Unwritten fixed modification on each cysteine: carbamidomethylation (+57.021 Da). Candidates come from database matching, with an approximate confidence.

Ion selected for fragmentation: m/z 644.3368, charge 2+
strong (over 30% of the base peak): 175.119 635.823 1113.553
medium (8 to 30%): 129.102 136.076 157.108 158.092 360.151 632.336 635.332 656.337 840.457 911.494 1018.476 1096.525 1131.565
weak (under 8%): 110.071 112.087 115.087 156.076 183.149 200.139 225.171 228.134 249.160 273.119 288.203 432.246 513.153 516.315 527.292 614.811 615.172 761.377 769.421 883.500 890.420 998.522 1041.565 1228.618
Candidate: RLQEELAASDR
Estimated confidence: high, 99%
Competing matches: none
Molecular formula: C52H90N18O20
Calculated mass: 1286.6579 Da
Explained intensity: 79%
Bond coverage: 10 of 10
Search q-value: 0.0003
Source protein: Myosin heavy chain 14 (MYH14, A0AAA9S4Q7)
Residues: 1803-1813
Neutral mass: 1286.659 Da
Termini: one end was not made by the enzyme
Identified fragments:
112.09,imm(R-NH3)
157.11,y1-H2O
158.09,y1-NH3
175.12,y1
273.12,y2-NH3
360.15,y3-NH3
527.29,b4
632.34,y6
635.33,precursor-H2O++
635.82,precursor-NH3++
656.34,b5
761.38,y7
769.42,b6
840.46,b7
883.50,a8
890.42,y8
911.49,b8
998.52,b9
1018.48,y9
1096.53,b10-NH3
1113.55,b10
1131.57,y10

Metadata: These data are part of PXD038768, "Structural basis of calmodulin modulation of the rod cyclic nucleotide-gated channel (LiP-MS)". The biological material was derived from Bos taurus. The sample: material: rod outer segment membranes. Peptides were produced with trypsin as the protease. MS/MS on Orbitrap Exploris 480, fragmentation by HCD.